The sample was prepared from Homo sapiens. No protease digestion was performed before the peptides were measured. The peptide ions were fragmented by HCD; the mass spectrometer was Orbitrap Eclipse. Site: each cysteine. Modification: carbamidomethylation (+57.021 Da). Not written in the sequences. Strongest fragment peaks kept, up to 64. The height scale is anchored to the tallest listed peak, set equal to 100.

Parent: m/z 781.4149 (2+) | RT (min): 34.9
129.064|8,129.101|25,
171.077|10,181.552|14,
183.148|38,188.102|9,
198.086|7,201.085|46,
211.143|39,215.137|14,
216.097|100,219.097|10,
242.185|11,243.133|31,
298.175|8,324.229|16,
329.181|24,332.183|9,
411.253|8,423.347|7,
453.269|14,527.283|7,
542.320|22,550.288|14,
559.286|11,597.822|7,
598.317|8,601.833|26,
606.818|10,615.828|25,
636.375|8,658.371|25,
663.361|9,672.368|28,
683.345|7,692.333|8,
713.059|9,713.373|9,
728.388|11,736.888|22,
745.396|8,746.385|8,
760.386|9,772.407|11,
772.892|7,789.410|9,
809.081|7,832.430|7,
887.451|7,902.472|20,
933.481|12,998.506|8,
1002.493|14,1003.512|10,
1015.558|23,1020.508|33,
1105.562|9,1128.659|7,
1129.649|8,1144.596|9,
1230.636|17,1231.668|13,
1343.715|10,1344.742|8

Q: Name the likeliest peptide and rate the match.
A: TNLKKCSTSPLLEA
Confidence in the match: almost certain, 99%

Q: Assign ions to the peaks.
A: 183.148: internal PL-CO, 188.102: a_2, 198.086: b_2-H2O, 201.085: y_2-H2O, 211.143: internal PL, 215.137: internal LE-CO, 216.097: b_2, 219.097: y_2, 242.185: internal LK, 243.133: internal LE, 298.175: internal SPL, 324.229: internal PLL, 329.181: b_3, 332.183: y_3, 453.269: internal PLLE, 542.320: y_5, 550.288: b_10-H2O^2, 559.286: b_10^2, 606.818: b_11-H2O^2, 615.828: b_11^2, 663.361: b_12-H2O^2, 672.368: b_12^2, 736.888: b_13^2, 745.396: b_6, 772.407: prec-H2O^2, 772.892: prec-NH3^2, 832.430: b_7, 933.481: b_8, 1002.493: b_9-H2O, 1020.508: b_9, 1105.562: y_10, 1230.636: b_11, 1343.715: b_12

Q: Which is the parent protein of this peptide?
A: Lactotransferrin (LTF, P02788), residues 691 to 704.

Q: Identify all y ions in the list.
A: y2, y3, y5 and y10.